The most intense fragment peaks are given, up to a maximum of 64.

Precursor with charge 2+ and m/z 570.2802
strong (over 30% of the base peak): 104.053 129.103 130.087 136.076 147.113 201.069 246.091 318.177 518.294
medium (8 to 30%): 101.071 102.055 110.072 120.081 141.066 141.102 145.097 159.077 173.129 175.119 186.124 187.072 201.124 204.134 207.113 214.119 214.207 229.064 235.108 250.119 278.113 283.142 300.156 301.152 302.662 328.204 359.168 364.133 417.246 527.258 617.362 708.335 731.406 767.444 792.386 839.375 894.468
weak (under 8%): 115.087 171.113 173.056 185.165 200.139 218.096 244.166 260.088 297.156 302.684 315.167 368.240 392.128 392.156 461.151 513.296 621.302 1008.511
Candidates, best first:
#1 MNYNVTVNGK - 99%
Molecular formula: C48H78N14O16S
Calculated monoisotopic mass: 1138.5441 Da
Precursor mass error: +1.5 ppm
Matched intensity: 62%
Bonds covered: 9 of 9
Precursor neutral mass: 1138.546 Da
Order taken from the database: none
Identified fragments: 104.053 = imm(M) | 129.103 = y_1-18 | 130.087 = y_1-17 | 136.076 = imm(Y) | 147.113 = y_1 | 173.129 = int(VT-28) | 186.124 = y_2-18 | 201.124 = int(VT) | 204.134 = y_2 | 214.119 = int(NV) | 218.096 = a_2 | 229.064 = b_2-17 | 246.091 = b_2 | 250.119 = int(NY-28) | 278.113 = int(NY) | 297.156 = int(NVT-18) | 301.152 = y_3-17 | 315.167 = int(NVT) | 318.177 = y_3 | 392.128 = b_3-17 | 392.156 = int(NYN) | 417.246 = y_4 | 518.294 = y_5 | 617.362 = y_6 | 731.406 = y_7 | 894.468 = y_8 | 1008.511 = y_9

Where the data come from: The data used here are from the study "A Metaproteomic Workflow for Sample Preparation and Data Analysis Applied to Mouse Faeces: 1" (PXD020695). The sample: organism: mouse gut metagenome; material: faeces. Proteolysis: trypsin. Tandem mass spectra were obtained on Q Exactive HF by means of HCD fragmentation.